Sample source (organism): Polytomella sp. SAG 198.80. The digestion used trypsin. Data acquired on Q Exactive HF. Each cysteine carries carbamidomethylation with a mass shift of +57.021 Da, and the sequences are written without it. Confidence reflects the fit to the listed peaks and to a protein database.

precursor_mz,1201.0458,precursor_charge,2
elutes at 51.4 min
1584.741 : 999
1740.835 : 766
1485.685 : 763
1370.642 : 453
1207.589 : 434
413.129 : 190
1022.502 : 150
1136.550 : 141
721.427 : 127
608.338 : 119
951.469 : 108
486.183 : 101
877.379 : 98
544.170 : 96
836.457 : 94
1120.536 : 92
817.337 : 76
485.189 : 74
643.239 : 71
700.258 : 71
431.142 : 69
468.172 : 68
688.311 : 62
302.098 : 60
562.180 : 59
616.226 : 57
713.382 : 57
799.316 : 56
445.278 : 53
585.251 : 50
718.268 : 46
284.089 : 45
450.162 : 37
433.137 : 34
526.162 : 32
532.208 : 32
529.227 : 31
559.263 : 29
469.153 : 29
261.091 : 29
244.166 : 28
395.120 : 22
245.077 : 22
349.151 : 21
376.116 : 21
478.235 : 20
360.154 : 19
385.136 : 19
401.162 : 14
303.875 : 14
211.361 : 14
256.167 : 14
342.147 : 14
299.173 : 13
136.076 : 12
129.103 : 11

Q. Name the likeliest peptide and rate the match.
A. EGDEMVGVVDYANADDLYNALK [firm, 99%]

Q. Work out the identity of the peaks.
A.
* 1584.741 = y14
* 1740.835 = y16
* 1485.685 = y13
* 1370.642 = y12
* 1207.589 = y11
* 413.129 = b4-H2O
* 1022.502 = y9
* 1136.550 = y10
* 721.427 = y6
* 608.338 = y5
* 951.469 = y8
* 544.170 = b5-H2O
* 836.457 = y7
* 817.337 = b8
* 643.239 = b6-H2O
* 700.258 = b7-H2O
* 431.142 = b4
* 302.098 = b3
* 562.180 = b5
* 799.316 = b8-H2O
* 445.278 = y4
* 718.268 = b7
* 284.089 = b3-H2O
* 433.137 = internal GDEM
* 261.091 = internal EM
* 245.077 = internal DE
* 349.151 = internal YAN
* 376.116 = internal DEM
* 256.167 = internal VGV
* 299.173 = internal NAL
* 136.076 = imm Y
* 129.103 = y1-H2O

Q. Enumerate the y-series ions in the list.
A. y4, y5, y6, y7, y8, y9, y10, y11, y12, y13, y14 and y16.